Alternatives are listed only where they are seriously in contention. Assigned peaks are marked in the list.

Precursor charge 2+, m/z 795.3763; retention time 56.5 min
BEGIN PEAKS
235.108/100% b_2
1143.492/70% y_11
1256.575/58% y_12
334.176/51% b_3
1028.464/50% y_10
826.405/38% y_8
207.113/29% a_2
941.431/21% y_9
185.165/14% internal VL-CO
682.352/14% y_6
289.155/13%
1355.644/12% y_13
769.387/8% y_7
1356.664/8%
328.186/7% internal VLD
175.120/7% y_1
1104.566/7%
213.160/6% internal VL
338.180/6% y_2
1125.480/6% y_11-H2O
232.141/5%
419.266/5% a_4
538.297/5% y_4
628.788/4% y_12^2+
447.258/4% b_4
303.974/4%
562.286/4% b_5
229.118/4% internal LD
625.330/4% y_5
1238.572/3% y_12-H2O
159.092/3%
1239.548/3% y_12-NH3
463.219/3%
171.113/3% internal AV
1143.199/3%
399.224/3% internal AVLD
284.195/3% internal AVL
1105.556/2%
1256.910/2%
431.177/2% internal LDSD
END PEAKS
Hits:
1) YAVLDSDGSGSSLYR	0.99
PTMs: none
Elemental formula: C68H104N18O26
Precursor error: +0.7 ppm
Bond coverage: 12 of 14
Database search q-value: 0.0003
Species: Danio rerio

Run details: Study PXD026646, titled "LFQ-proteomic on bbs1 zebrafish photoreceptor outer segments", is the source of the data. Sample species: Danio rerio. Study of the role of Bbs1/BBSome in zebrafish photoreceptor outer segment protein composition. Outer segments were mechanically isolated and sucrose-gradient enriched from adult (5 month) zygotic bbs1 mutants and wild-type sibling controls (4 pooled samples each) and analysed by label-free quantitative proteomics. Sample conditions: material: photoreceptor outer segments (retina); genotype: wild type sibling; time: adult, 5 months; extract: sucrose gradient enriched outer segments. The peptides result from digestion with trypsin. Instrument and fragmentation method: Q Exactive HF, HCD.